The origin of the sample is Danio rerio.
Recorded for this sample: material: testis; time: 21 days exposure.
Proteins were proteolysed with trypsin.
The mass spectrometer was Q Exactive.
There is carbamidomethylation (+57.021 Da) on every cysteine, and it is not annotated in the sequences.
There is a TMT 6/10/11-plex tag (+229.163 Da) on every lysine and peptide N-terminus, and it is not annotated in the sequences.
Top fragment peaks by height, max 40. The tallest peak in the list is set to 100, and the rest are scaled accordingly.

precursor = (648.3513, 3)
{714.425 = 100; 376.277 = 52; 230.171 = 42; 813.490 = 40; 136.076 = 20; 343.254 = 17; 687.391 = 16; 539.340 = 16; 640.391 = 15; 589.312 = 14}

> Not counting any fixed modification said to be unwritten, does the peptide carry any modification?
No, none.

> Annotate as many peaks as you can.
y1 +K = 376.277; y2 +Y = 539.340; y3 +T = 640.391; b1 +I = 343.254; b4 +LEE = 714.425; b5 +V = 813.490; immonium Y = 136.076; whole tag = 230.171

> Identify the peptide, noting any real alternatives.
ILEEVMETETYK (99%)

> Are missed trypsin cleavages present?
None were missed.